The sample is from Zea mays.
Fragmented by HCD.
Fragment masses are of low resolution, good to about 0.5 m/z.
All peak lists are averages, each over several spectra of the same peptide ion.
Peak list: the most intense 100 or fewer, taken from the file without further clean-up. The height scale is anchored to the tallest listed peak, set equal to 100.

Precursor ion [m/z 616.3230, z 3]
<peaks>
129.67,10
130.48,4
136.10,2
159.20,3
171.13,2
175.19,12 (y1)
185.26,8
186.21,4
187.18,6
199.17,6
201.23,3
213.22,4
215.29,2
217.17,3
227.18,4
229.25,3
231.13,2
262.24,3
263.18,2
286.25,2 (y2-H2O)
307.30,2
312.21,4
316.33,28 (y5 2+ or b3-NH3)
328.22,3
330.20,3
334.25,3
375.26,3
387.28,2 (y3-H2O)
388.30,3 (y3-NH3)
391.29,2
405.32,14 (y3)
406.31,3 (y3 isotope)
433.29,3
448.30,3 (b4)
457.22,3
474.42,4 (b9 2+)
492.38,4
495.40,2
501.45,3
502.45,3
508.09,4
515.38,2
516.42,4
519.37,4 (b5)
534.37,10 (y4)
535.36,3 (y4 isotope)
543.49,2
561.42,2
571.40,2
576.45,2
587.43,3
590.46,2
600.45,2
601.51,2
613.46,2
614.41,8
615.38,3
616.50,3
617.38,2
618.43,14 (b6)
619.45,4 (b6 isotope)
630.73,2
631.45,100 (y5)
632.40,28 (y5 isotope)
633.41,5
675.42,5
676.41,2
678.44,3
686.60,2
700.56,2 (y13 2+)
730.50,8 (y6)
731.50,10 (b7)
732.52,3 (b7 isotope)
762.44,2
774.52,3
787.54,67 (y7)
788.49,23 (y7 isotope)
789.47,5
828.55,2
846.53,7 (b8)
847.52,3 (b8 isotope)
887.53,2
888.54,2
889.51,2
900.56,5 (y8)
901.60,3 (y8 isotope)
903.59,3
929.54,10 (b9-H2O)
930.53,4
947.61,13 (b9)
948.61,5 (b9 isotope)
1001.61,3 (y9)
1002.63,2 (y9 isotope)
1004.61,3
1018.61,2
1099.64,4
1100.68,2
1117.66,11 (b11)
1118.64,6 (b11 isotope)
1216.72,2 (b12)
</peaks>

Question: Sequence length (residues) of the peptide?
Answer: The peptide is 17 residues long.

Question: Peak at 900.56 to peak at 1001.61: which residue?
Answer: Difference 101.05, in line with threonine (T) (residue mass 101.05).

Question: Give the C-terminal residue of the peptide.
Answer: R, arginine.

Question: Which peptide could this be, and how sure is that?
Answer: GKFDAVLDTIGVPETER
P(correct): 99%
Could also be: none in contention

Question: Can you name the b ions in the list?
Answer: b4, b5, b6, b7, b8, b9, b11 and b12.